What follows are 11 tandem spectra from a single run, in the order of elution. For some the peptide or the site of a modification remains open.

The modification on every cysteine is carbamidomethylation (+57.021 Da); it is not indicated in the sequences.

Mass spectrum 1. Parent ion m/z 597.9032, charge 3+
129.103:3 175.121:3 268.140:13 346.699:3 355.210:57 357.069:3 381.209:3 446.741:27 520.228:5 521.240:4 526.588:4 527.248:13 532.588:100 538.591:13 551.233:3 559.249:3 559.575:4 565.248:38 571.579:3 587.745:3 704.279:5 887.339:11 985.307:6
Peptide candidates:
1. (pyro)-QRHDS(ph)DNS(ph)PPRPSR, 0.90
Mods: cyclisation to pyroglutamate on the N-terminus, phosphorylation on S5 and phosphorylation on S8; Elemental formula: C65H104N26O30P2; Explained intensity: 49%; Protein's organism: Caenorhabditis elegans; Order not fixed by the main ion series: Q1-R2, H3-D4, S5-S8, P9-S13
Explained peaks: 355.21 [y6²⁺] | 565.25 [prec-H3PO4³⁺] | 446.74 [y8-H3PO4²⁺] | 268.14 [b2] | 985.31 [b8-H3PO4] | 704.28 [b6-H3PO4] | 520.23 [b4] | 587.75 [y10-H3PO4²⁺] | 346.70 [y6-NH3²⁺] | 175.12 [y1]

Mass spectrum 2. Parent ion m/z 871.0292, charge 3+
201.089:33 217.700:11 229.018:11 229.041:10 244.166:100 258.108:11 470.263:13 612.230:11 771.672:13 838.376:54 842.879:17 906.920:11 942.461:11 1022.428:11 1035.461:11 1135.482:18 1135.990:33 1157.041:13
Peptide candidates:
1. AEGGEDAAKTQNS(ph)DDDATREPEPK, 0.35
2. AEGGEDAAKT(ph)QNSDDDATREPEPK, 0.30
3. AEGGEDAAKTQNSDDDAT(ph)REPEPK, 0.25
Protein's organism: Caenorhabditis elegans
Explained peaks, assuming the first: 244.17 [y2] | 838.38 [prec-H3PO4³⁺] | 1135.99 [b22-H3PO4²⁺+i] | 201.09 [b2] | 1135.48 [b22-H3PO4²⁺] | 842.88 [y15-H3PO4²⁺] | 470.26 [y4] | 906.92 [y16-H3PO4²⁺] | 1022.43 [b20-H3PO4²⁺] | 1035.46 [y19-H3PO4²⁺] | 612.23 [b7-H2O] | 258.11 [b3]

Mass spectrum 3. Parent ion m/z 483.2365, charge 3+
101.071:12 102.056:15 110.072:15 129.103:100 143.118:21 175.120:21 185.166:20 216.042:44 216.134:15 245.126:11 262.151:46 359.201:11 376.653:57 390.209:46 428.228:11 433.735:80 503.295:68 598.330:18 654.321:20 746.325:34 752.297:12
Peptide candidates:
1. SKAVTNTY(ph)LQSR, 0.70
2. SKAVTNT(ph)YLQSR, 0.15
3. SKAVT(ph)NTYLQSR, 0.10
Protein's organism: Caenorhabditis elegans
Explained peaks, assuming the first: 503.30 [y4] | 390.21 [y3] | 262.15 [y2] | 216.04 [immonium Y(ph)] | 746.33 [y5] | 175.12 [y1] | 216.13 [b2] | 101.07 [immonium Q] | 245.13 [y2-NH3]

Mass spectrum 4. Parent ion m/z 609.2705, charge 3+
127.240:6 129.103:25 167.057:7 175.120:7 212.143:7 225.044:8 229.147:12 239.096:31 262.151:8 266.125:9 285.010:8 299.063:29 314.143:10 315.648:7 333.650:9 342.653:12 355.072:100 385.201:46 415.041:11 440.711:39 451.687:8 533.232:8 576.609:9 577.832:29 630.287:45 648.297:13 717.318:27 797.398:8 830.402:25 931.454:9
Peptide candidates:
1. HQHHSGITLSPS(ph)DSSR, 0.45
2. HQHHSGITLSPSDS(ph)SR, 0.25
3. HQHHSGITLS(ph)PSDSSR, 0.20
4. HQHHSGITLSPSDSS(ph)R, 0.05
Protein's organism: Caenorhabditis elegans
Explained peaks, assuming the first: 630.29 [y6-H3PO4] | 440.71 [b8-H2O²⁺] | 717.32 [y7-H3PO4] | 830.40 [y8-H3PO4] | 342.65 [b6²⁺] | 314.14 [b5²⁺] | 931.45 [y9-H3PO4] | 266.13 [b2] | 333.65 [b6-H2O²⁺] | 576.61 [prec-H3PO4³⁺] | 533.23 [y5-H3PO4] | 262.15 [y2] | 315.65 [y6-H3PO4²⁺] | 175.12 [y1]

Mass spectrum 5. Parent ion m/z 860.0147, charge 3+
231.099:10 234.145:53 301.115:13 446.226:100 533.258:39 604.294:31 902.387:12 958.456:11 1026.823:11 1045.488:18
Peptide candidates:
1. GAGDAADSSAVTESSESAS(ph)DVASPDSK, 0.75
2. GAGDAADSSAVTESSES(ph)ASDVASPDSK, 0.10
Protein's organism: Caenorhabditis elegans
Explained peaks, assuming the first: 446.23 [y4] | 234.15 [y2] | 533.26 [y5] | 604.29 [y6] | 1045.49 [y11-H3PO4] | 301.12 [b4] | 902.39 [b11] | 958.46 [y10-H3PO4] | 231.10 [int TE]

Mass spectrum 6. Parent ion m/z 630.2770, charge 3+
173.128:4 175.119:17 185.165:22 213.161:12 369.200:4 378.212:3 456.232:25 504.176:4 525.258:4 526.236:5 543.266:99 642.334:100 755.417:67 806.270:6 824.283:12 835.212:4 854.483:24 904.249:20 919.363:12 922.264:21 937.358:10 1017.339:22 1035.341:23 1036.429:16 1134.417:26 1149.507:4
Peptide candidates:
1. GNS(ph)HEDDSIVIVSSGHR, 0.98
Mods: phosphorylation on S3; Elemental formula: C73H118N25O32P; Explained intensity: 95%; Protein's organism: Caenorhabditis elegans; Order not fixed by the main ion series: G1-S8, G15-H16
Explained peaks: 642.33 [y6] | 543.27 [y5] | 755.42 [y7] | 1134.42 [b10] | 456.23 [y4] | 854.48 [y8] | 1035.34 [b9] | 185.17 [int IV-CO] | 1017.34 [b9-H2O] | 922.26 [b8] | 904.25 [b8-H2O] | 175.12 [y1] | 1036.43 [b10-H3PO4] | 213.16 [int IV] | 824.28 [b8-H3PO4] | 937.36 [b9-H3PO4] | 526.24 [y5-NH3] | 525.26 [y5-H2O] | 1149.51 [b11-H3PO4] | 369.20 [y3] | 378.21 [y7²⁺]

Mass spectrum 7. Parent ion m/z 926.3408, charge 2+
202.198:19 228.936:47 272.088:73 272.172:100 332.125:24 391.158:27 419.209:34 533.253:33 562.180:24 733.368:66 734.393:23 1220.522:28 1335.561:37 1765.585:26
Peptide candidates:
1. SDS(ph)FDDDQESLNM(ox)PR, 0.55
2. S(ph)DSFDDDQESLNM(ox)PR, 0.40
Protein's organism: Caenorhabditis elegans
Explained peaks, assuming the first: 272.17 [y2] | 272.09 [b3-H3PO4] | 733.37 [y6] | 1335.56 [y11] | 419.21 [y3] | 533.25 [y4] | 1220.52 [y10]

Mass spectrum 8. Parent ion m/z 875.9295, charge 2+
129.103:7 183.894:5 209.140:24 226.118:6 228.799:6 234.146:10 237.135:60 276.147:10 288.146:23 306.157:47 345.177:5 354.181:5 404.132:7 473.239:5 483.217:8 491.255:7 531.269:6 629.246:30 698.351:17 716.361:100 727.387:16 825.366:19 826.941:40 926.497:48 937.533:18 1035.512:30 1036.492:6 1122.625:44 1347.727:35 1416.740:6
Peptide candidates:
1. HVS(ph)PQPVPIPGAQESK, 0.90
Mods: phosphorylation on S3; Elemental formula: C74H120N21O26P; Explained intensity: 91%; Protein's organism: Caenorhabditis elegans; Order not fixed by the main ion series: H1-V2, P4-Q5, P6-V7, P8-I9, P10-A12, Q13-E14, S15-K16
Explained peaks: 716.36 [y7] | 237.14 [b2] | 926.50 [y9] | 306.16 [b3-H3PO4] | 1122.63 [y11] | 826.94 [prec-H3PO4²⁺] | 1347.73 [y13] | 1035.51 [b9] | 629.25 [b5] | 209.14 [a2] | 825.37 [b7] | 937.53 [b9-H3PO4] | 698.35 [y7-H2O] | 727.39 [b7-H3PO4] | 234.15 [y2] | 129.10 [y1-H2O] | 491.26 [y4] | 404.13 [b3] | 531.27 [b5-H3PO4] | 1416.74 [y14-H3PO4] | 226.12 [int PQ] | 345.18 [y3-H2O] | 473.24 [y4-H2O] | 354.18 [int PGAQ]

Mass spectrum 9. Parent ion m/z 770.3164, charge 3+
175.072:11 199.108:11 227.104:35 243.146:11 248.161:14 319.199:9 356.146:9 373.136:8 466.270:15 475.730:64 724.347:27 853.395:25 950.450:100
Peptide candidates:
1. SSTDLNKSS(ph)DDEPEEEFATK, 0.25
2. SST(ph)DLNKSSDDEPEEEFATK, 0.25
3. SSTDLNKS(ph)SDDEPEEEFATK, 0.25
4. S(ph)STDLNKSSDDEPEEEFATK, 0.05
Protein's organism: Caenorhabditis elegans
Explained peaks, assuming the first: 950.45 [y8] | 475.73 [y8²⁺] | 227.10 [int EP] | 724.35 [y6] | 853.40 [y7] | 466.27 [y4] | 248.16 [y2] | 199.11 [int EP-CO] | 175.07 [b2] | 243.15 [int NK] | 319.20 [y3] | 356.15 [int EPE] | 373.14 [b4-H2O]

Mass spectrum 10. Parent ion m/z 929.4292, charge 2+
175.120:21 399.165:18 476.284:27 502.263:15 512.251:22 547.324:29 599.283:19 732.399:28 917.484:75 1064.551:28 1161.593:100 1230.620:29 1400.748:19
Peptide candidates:
1. SGAGSGLS(ph)PFGQNAASTIR, 0.95
Mods: phosphorylation on S8; Elemental formula: C74H121N24O30P; Explained intensity: 96%; Protein's organism: Caenorhabditis elegans; Order not fixed by the main ion series: S1-S8, G11-Q12, N13-A14, S16-I18
Explained peaks: 1161.59 [y11] | 917.48 [y9] | 547.32 [y5] | 1230.62 [y12-H3PO4] | 732.40 [y7] | 1064.55 [y10] | 476.28 [y4] | 512.25 [b7-H2O] | 175.12 [y1] | 599.28 [b8-H3PO4] | 1400.75 [y14-H3PO4] | 399.17 [b6-H2O]

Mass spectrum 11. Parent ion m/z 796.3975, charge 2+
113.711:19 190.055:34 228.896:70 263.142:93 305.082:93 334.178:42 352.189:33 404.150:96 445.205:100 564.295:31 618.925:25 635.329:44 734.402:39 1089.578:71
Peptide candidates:
1. (ac)-M(ox)DVPSSSNVTGRRK, 0.60
Explained peaks: 404.15 [b3] | 305.08 [b2] | 190.06 [b1]

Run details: organism=Caenorhabditis elegans. Experimental condition: material: whole animals, neuronal proteins labelled by TurboID; genotype: pan-neuronal pkc-1(A160E) gain of function; pan-neuronal TurboID; time: young adult; extract: streptavidin-enriched proteins, phosphopeptides. Cleaved with trypsin. Instrument and fragmentation method: Q Exactive HF, HCD.